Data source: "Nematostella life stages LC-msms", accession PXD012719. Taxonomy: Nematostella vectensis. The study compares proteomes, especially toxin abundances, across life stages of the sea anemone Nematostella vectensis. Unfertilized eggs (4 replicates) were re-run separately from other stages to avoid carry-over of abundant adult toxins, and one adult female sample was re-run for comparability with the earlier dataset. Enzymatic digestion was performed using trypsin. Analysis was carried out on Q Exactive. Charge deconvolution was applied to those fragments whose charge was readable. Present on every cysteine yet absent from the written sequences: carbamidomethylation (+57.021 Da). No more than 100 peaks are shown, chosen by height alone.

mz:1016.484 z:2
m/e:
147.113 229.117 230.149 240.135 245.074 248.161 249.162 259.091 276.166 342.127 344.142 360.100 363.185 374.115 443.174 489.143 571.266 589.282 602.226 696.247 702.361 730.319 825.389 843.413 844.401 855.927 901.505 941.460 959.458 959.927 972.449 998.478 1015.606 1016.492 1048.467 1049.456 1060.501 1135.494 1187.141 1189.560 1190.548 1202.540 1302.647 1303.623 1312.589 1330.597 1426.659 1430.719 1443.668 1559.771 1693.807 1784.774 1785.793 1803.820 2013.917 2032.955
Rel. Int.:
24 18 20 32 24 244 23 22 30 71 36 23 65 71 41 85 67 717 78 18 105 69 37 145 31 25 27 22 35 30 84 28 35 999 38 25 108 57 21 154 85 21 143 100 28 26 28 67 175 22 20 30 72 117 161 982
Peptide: IDDEEKIETEQLPEDTK (almost certain, 99%)
Modifications: none | Chemical formula: C85H138N20O37 | Calculated monoisotopic mass: 2030.9532 Da | Bond coverage: 15 of 16 | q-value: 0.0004 | Protein: Nucleosome assembly protein 1-like 1 (NEMVEDRAFT_v1g236778, A7RZK7) | Location: 157-173 | Species: Nematostella vectensis | Precursor neutral mass: 2030.953 Da | Stretches of unproven order: P13-E14
Ion assignments:
147.113  y1
248.161  y2
363.185  y3
589.282  y5
702.361  y6
959.458  y8
1060.501  y9
1189.560  y10
1302.647  y11
1430.719  y12
1559.771  y13
1803.820  y15
959.927  y16(2+)
229.117  b2
344.142  b3
602.226  b5
730.319  b6
843.413  b7
972.449  b8
1202.540  b10
1330.597  b11
1443.668  b12
1784.774  b15
230.149  y2-H2O
571.266  y5-H2O
941.460  y8-H2O
1785.793  y15-H2O
825.389  b7-H2O
1312.589  b11-H2O
1426.659  b12-NH3
245.074  int DE
259.091  int EE
342.127  int PED
360.100  int DDE
374.115  int DEE
443.174  int PEDT
489.143  int DDEE
249.162  y2 13C